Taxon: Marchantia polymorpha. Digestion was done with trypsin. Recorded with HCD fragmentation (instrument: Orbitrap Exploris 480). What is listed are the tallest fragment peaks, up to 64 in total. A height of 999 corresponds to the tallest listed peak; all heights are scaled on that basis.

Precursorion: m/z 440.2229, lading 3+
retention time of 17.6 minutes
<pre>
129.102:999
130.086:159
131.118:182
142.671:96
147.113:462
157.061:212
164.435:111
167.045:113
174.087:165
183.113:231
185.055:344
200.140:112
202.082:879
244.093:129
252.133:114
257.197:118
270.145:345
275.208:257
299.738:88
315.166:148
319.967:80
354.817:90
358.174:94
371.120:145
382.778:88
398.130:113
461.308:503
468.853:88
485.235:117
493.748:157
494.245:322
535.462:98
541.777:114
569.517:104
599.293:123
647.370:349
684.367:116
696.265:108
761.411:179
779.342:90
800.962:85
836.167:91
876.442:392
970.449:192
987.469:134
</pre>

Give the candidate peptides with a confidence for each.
{"SNLQDNGESVKK": "very high"}

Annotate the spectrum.
147.113 [y1]; 275.208 [y2]; 461.308 [y4]; 647.370 [y6]; 761.411 [y7]; 876.442 [y8]; 202.082 [b2]; 315.166 [b3]; 129.102 [y1-18]; 130.086 [y1-17]; 257.197 [y2-18]; 987.469 [y9-17]; 493.748 [y9-18^2]; 494.245 [y9-17^2]; 185.055 [b2-17]; 174.087 [a2]; 244.093 [int(QD)]

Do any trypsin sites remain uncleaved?
Missed cleavage count: 1; located after K11.

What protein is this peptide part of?
CNNM transmembrane domain-containing protein (Mp_6g20190, A0AAF6BU33), residues 554 to 565; the same sequence is also encoded elsewhere (other genes: 1).

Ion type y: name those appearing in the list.
y1, y2, y4, y6, y7 and y8.

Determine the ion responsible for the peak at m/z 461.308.
You are looking at y4 at m/z 461.308, which corresponds to the last 4 residues (SVKK), charge 1+.